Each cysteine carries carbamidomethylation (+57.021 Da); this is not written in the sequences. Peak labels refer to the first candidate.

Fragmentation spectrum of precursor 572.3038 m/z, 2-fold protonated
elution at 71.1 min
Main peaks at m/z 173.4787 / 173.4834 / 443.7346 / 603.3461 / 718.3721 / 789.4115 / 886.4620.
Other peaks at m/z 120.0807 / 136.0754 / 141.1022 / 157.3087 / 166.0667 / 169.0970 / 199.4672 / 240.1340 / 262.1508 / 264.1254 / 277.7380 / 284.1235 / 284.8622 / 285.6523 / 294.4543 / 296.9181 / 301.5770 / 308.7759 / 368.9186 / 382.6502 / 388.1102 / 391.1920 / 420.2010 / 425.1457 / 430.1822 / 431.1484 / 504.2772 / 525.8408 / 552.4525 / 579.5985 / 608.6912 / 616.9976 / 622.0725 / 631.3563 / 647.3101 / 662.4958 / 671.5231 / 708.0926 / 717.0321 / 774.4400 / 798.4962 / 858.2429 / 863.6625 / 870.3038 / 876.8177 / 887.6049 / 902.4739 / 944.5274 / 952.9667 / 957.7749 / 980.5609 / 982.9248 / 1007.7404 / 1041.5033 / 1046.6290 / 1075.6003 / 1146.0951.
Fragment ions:
262.1508	y2
391.1920	y3
504.2772	y4
603.3461	y5
718.3721	y6
789.4115	y7
886.4620	y8
443.7346	y8(2+)
240.1340	b3-18
284.1235	PAD internal
Interpretation: GSLPADVLESR
Assignment confidence: 99%
Modifications: none
Explained intensity: 37%
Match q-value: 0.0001
Protein's organism: Chlamydomonas reinhardtii

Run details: The sample was prepared from Chlamydomonas reinhardtii. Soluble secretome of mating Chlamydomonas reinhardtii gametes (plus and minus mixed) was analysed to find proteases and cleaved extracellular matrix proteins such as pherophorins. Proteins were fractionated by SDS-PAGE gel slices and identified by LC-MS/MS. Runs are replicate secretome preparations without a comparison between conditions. Protease: trypsin. How were the spectra acquired? On Orbitrap Fusion, using HCD.